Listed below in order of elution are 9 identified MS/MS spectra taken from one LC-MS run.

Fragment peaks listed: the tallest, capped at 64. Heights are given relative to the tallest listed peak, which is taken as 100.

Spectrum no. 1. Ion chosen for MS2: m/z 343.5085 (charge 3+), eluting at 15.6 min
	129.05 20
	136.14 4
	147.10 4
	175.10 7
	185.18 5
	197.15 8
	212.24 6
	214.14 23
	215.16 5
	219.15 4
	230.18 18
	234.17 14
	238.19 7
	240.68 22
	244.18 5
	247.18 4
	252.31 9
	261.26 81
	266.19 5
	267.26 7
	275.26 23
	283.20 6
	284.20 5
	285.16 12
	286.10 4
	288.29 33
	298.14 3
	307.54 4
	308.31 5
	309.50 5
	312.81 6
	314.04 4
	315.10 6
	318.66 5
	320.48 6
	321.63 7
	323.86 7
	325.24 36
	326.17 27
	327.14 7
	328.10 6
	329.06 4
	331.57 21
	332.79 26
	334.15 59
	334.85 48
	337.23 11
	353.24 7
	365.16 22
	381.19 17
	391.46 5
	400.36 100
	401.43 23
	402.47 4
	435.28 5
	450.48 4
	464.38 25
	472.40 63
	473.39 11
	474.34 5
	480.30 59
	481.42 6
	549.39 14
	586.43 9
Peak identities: y1 at 147.10, y2 at 234.17, y3 at 365.16, y4 at 480.30, y4^2+ at 240.68, y6^2+ at 318.66, y7^2+ at 400.36, y8^2+ at 464.38, b2 at 230.18, b3^2+ at 197.15, b5 at 549.39, b5^2+ at 275.26, b6^2+ at 332.79, imm(Y) at 136.14, y4 13C at 481.42
Match: TKYGVDMSK
Assignment confidence: firm, 99%

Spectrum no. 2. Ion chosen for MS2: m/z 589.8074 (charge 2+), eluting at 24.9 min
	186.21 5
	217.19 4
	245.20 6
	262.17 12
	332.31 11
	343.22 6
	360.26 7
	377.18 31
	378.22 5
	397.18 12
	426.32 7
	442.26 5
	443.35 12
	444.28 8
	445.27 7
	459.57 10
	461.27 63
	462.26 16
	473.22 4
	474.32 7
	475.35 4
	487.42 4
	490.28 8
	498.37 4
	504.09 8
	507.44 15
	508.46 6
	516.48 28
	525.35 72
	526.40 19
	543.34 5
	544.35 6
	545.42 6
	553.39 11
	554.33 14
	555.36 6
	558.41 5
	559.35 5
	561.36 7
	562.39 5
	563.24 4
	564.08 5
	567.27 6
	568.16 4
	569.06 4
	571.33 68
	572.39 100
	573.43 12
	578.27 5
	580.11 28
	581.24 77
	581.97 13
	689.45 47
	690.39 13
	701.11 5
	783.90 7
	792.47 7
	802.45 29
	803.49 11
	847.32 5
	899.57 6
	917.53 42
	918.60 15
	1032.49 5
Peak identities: y3 at 332.31, y4 at 461.27, y6 at 689.45, y7 at 802.45, y8 at 917.53, y8^2+ at 459.57, y9^2+ at 516.48, b2 at 262.17, b3 at 377.18, b4 at 490.28, b7 at 847.32, b9 at 1032.49, y4-18 at 443.35, y8-18 at 899.57, y9-18^2+ at 507.44, b2-17 at 245.20, b3-17 at 360.26, b4-17 at 473.22, b5-18 at 571.33, a5 at 561.36, parent-18^2+ at 581.24, b3 13C at 378.22, y6 13C at 690.39, y7 13C at 803.49, y8 13C at 918.60
Match: FNDLVEEGKK
Assignment confidence: firm, 99%

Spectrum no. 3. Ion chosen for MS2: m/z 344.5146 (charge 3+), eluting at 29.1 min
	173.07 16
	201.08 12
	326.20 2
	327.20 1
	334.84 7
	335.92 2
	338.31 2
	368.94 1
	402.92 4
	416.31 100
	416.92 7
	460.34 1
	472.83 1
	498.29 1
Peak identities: y4 at 498.29, y6^2+ at 334.84, y7^2+ at 416.31, b2 at 201.08, a2 at 173.07
Match: SLYGLGEHR
Assignment confidence: firm, 99%
From protein: P-type domain-containing protein (A0A8W8P450)

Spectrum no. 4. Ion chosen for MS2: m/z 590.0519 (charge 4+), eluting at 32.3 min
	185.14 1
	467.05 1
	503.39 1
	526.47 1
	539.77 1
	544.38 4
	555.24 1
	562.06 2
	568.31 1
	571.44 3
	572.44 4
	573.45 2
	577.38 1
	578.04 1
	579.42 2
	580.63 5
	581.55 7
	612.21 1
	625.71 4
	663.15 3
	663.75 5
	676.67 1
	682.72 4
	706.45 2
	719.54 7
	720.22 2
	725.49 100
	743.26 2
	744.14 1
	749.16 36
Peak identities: y16^3+ at 663.15, y18^3+ at 725.49, b7 or y19^3+ at 749.16
Match: LAGELHQEQENYKNAESLRK
Assignment confidence: good, 90%

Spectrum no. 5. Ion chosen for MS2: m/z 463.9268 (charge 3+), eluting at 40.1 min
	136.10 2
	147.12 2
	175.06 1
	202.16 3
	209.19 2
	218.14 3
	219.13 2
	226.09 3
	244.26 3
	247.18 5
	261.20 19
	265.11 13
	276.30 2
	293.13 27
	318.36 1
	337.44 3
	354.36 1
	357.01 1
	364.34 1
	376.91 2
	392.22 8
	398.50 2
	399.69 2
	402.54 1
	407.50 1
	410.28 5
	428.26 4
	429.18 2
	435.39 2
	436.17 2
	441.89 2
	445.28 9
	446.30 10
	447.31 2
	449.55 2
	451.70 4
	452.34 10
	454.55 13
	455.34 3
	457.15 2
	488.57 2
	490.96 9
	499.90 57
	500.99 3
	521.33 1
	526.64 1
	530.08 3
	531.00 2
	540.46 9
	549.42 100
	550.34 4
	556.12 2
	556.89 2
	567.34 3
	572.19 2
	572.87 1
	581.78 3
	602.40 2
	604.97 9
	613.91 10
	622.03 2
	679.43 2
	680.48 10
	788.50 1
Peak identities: y6^2+ at 337.44, y9^2+ at 499.90, y10^2+ at 549.42, b2 at 293.13, b3 at 392.22, y9-18^2+ at 490.96, y10-18^2+ at 540.46, y11-18^2+ at 604.97, a2 at 265.11
Match: YEVPLDTPKVTK
Assignment confidence: firm, 99%

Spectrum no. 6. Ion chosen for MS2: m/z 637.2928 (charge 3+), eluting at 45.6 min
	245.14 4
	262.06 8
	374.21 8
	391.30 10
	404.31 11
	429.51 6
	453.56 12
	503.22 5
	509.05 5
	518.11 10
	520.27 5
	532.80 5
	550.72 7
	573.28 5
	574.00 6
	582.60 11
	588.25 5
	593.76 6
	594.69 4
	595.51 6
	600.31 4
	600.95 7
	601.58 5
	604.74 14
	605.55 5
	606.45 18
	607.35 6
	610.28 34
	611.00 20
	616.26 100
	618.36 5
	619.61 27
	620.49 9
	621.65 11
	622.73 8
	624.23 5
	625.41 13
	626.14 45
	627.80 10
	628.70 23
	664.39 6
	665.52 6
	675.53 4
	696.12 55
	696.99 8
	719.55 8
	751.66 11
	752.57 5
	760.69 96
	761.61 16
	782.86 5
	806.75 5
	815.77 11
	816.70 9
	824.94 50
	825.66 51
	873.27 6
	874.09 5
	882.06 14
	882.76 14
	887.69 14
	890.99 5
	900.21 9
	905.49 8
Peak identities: y3 at 404.31, y5 at 606.45, y6 at 719.55, y7 at 905.49, y7^2+ at 453.56, y8^2+ at 518.11, y11^2+ at 696.12, y12^2+ at 760.69, y13^2+ at 824.94, y14^2+ at 882.06, b2 at 262.06, b3 at 391.30, b4 at 520.27, b2-17 at 245.14, b5-17 at 616.26, y9^2+ or y14-18^3+ at 582.60, y5 13C at 607.35
Match: M(ox)NEEINEEWISDKTR
Assignment confidence: firm, 99%

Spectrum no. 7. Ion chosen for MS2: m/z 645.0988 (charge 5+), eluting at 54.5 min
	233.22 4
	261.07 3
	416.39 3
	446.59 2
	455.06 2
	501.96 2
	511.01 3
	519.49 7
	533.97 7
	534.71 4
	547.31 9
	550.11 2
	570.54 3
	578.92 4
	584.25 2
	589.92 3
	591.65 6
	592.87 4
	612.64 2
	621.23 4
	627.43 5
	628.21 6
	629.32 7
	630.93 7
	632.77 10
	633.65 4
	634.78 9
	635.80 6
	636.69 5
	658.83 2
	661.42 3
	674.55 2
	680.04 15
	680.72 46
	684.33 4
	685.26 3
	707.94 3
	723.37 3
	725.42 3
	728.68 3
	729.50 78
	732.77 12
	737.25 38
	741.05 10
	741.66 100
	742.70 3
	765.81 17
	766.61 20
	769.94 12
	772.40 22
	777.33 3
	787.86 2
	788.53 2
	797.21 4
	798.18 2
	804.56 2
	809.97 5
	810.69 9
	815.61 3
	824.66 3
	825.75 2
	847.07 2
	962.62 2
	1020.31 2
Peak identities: y12^2+ at 765.81, y13^2+ at 815.61, y17^3+ at 680.04, y18^3+ at 729.50, y19^3+ at 772.40, b2 at 261.07, b6-17 at 777.33, a2 at 233.22
Match: FIKEM(ox)ENEFGVDHVYSVDTFNEM(ox)RPR
Assignment confidence: firm, 98%

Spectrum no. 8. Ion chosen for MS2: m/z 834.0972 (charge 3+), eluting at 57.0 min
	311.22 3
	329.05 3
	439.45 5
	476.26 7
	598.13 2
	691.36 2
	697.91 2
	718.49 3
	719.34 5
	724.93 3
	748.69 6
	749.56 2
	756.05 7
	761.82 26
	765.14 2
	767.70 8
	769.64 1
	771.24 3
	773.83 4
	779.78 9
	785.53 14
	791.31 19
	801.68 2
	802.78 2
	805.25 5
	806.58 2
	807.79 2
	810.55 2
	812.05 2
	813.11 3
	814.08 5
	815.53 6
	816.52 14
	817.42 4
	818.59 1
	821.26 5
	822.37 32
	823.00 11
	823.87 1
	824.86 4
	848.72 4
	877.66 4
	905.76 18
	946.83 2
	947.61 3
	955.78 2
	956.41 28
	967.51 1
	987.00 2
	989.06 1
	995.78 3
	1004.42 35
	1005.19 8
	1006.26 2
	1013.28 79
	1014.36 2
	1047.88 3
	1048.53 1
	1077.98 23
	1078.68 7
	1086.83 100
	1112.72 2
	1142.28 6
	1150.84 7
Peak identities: y12^2+ at 697.91, y16^2+ at 905.76, y17^2+ at 956.41, y18^2+ at 1013.28, y19^2+ at 1086.83, y21^3+ at 791.31, b3 at 329.05, b4 at 476.26, b6 at 691.36, b7 at 805.25, y20-17^3+ or y20-18^3+ at 761.82, y18-18^2+ or y18-17^2+ at 1004.42, y19-17^2+ or y19-18^2+ at 1077.98
Match: (ac)-SAQFNTNSLTSLTTDKPTTFRK
Assignment confidence: firm, 99%

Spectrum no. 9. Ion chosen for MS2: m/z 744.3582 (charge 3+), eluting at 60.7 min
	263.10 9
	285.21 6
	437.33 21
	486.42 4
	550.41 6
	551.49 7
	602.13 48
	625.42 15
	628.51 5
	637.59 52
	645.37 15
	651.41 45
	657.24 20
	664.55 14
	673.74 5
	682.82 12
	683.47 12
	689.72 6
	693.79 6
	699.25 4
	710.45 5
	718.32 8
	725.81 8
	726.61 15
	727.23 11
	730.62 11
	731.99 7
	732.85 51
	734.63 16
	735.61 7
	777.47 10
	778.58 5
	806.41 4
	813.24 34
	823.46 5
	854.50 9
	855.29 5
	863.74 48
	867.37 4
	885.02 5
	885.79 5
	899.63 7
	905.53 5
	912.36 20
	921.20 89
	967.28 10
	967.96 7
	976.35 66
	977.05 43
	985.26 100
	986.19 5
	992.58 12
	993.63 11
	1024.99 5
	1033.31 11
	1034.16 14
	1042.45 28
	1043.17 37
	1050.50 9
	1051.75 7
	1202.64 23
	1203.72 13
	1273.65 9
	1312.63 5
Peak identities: y4 at 551.49, y7^2+ at 486.42, y9^2+ at 625.42, y10^2+ at 682.82, y12^2+ at 813.24, y13^2+ at 863.74, y14^2+ at 921.20, y15^2+ at 985.26, y15^3+ at 657.24, y16^2+ at 1042.45, b2 at 263.10, b7 at 867.37, b16^2+ at 1043.17, y11-18^2+ at 730.62, y13-18^2+ at 854.50, b16-18^2+ or y16-17^2+ at 1034.16
Match: FDQDTFIDYDKYEYKLK
Assignment confidence: firm, 99%

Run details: The sample was sourced from Magallana gigas. Experimental condition: material: gill mitochondria. Digestion protease: trypsin. MS/MS fragmentation: CID. MS2 resolution: low (0.5 m/z tolerance).